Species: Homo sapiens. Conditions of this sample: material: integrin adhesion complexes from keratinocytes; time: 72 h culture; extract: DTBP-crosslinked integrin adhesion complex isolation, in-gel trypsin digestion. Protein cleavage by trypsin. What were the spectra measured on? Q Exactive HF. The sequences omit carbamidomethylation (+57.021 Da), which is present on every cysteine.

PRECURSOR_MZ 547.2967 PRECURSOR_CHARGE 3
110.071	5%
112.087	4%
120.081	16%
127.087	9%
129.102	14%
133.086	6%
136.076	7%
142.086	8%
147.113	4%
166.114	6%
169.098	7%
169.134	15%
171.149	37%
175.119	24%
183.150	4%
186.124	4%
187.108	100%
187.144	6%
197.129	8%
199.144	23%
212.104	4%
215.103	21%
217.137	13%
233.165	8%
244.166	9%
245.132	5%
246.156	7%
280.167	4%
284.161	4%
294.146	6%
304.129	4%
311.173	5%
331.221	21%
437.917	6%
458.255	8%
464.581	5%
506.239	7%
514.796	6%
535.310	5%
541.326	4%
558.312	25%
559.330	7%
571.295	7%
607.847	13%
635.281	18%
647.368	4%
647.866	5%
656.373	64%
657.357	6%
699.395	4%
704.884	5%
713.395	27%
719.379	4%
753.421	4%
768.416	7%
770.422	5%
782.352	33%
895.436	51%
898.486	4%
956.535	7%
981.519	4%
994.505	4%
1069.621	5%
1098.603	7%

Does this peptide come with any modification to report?
No, nothing to report.

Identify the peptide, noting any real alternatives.
DVNPVSLQLDLDRR (99%)

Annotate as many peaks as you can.
175.119 = y(1), 331.221 = y(2), 166.114 = y(2)^2, 559.330 = y(4), 280.167 = y(4)^2, 458.255 = y(7)^2, 514.796 = y(8)^2, 558.312 = y(9)^2, 607.847 = y(10)^2, 656.373 = y(11)^2, 437.917 = y(11)^3, 713.395 = y(12)^2, 215.103 = b(2), 541.326 = y(4)-H2O, 770.422 = y(6)-NH3, 647.368 = y(11)-H2O^2, 647.866 = y(11)-NH3^2, 704.884 = y(12)-NH3^2, 187.108 = a(2), 169.134 = internal-PV-CO, 197.129 = internal-PV, 212.104 = internal-NP, 284.161 = internal-PVS, 311.173 = internal-VNP, 112.087 = immonium R-NH3